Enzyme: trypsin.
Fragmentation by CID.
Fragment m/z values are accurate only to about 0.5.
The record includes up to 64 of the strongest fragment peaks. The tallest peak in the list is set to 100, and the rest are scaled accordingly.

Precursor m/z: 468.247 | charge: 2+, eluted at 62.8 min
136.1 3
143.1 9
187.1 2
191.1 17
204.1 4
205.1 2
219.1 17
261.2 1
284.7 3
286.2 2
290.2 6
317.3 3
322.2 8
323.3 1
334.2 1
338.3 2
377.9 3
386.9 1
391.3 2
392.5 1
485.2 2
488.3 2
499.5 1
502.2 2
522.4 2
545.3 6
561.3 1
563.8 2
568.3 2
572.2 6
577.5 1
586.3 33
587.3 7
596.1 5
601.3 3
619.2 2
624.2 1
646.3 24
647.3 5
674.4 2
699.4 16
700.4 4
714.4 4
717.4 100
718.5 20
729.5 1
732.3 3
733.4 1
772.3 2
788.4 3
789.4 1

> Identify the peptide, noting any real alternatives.
SMATEVIGK
Assignment confidence: 0.99

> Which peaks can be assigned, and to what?
- a2+, 191.1
- y2+, 204.1
- b2+, 219.1
- b3+, 290.2
- y3+, 317.3
- b4+, 391.3
- y5+, 545.3
- b6-H2O+, 601.3
- y6+, 646.3
- y6+ M+1, 647.3
- y7-H2O+, 699.4
- b7-H2O+, 714.4
- y7+, 717.4
- y7+ M+1, 718.5
- b7+, 732.3
- b7+ M+1, 733.4

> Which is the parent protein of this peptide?
Chemotaxis protein (B9G79_03905, A0A1Z3N5K8, Bdellovibrio bacteriovorus), residues 474 to 482.

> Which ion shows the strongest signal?
m/z 717.4 corresponds to y7+, i.e. the last 7 residues (ATEVIGK), charge 1+.

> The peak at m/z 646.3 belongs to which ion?
m/z: 646.3 | Ion: y6+ | Description: the last 6 residues (TEVIGK), charge 1+

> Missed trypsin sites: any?
There are none.